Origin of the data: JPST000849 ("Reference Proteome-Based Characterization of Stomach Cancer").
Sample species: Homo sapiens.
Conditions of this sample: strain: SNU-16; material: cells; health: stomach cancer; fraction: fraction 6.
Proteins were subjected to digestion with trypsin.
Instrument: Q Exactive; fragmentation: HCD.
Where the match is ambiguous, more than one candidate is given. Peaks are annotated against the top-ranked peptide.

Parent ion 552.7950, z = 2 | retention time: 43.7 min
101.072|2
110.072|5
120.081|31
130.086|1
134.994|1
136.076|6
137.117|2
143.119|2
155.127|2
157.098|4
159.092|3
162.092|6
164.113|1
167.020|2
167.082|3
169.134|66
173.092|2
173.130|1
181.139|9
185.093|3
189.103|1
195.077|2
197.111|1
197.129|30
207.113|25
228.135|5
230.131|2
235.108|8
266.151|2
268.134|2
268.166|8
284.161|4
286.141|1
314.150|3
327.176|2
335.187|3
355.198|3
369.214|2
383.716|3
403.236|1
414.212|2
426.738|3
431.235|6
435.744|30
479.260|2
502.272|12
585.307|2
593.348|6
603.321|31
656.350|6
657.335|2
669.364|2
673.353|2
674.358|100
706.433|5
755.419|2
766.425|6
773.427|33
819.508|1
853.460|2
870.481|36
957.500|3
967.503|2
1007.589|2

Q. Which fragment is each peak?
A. y1 +R[Label:13C(6)] = 181.139 | y7 = 773.427 | y8 +P = 870.481 | y8²⁺ = 435.744 | y9²⁺ +S = 479.260 | b2 +FS = 235.108 | b4 +PV = 431.235 | b5 +A = 502.272 | b6 +T = 603.321 | b7 +A = 674.358 | y1-NH3 = 164.113 | y2-NH3 = 327.176 | y3-NH3 = 414.212 | y6-NH3 = 657.335 | y7-H2O = 755.419 | y8-NH3 = 853.460 | y8-H2O²⁺ = 426.738 | b3-H2O = 314.150 | b6-H2O = 585.307 | b7-H2O = 656.350 | a2 = 207.113 | a4 = 403.236 | int(SP-CO) = 157.098 | int(SP-H2O) = 167.082 | int(PV-CO) = 169.134 | int(AT) = 173.092 | int(SP) = 185.093 | int(PV) = 197.129 | int(SPV-H2O) = 266.151 | int(PVA) = 268.166 | int(SPV) = 284.161 | int(SPVA) = 355.198 | int(PVAT) = 369.214 | immonium F = 120.081 | immonium Y = 136.076

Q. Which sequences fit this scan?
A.
1. FSPVATASYR[Label:13C(6)]	confident

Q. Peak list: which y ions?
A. y1, y7, y8 and y9.